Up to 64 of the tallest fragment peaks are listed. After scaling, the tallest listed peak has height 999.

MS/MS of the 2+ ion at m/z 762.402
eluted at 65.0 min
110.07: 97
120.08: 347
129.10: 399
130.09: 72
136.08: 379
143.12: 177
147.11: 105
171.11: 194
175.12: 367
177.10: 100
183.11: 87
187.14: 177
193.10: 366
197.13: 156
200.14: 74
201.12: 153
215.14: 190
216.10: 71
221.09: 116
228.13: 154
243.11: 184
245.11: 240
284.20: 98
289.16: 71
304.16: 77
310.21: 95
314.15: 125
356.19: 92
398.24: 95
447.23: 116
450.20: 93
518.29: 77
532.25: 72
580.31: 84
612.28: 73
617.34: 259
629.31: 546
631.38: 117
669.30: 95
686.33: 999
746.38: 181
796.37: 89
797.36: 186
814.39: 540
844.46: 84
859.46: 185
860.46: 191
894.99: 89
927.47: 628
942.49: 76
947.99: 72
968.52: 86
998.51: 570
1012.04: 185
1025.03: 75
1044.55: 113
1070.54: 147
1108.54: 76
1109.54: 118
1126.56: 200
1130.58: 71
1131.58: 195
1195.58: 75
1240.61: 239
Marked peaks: y1 +R at 175.12, y2 +E at 304.16, y4 +PM at 532.25, y5 +P at 629.31, y6 +G at 686.33, y7 +Q at 814.39, y8 +L at 927.47, y9 +A at 998.51, y10 +Q at 1126.56, y11 +N at 1240.61, b2 +GL at 171.11, b3 +L at 284.20, b4 +N at 398.24, y5-NH3 at 612.28, y6-NH3 at 669.30, y7-H2O at 796.37, y7-NH3 at 797.36, y10-NH3 at 1109.54, b6-NH3 at 580.31, a2 at 143.12, int(LN-CO) at 200.14, int(LN) at 228.13, int(NQ) at 243.11, int(NQA) at 314.15, int(LNQ) at 356.19
Likeliest peptide: GLLNQALQGPPMER
Match confidence: secure
Modified residues: none; Theoretical neutral mass: 1522.7926 Da; Intensity explained: 51%; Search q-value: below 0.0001; Protein match: Uncharacterized protein (DPMN_062237, A0A9D4HHL6); Neutral mass: 1522.789 Da; Residues whose order the peaks leave open: G1-L2, P11-M12

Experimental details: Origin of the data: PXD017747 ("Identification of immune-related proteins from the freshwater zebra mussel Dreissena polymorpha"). Biological source: Dreissena polymorpha. Hemolymph centrifuged into hemocytes (Tri-reagent extraction) and plasma (acetone precipitation); short SDS-PAGE migration, single band, trypsin digestion; nanoLC C18 90 min gradient, Q Exactive HF data-dependent Top20, spectral counting. Peptides were generated by digestion with trypsin. Tandem mass spectra were obtained on Q Exactive HF.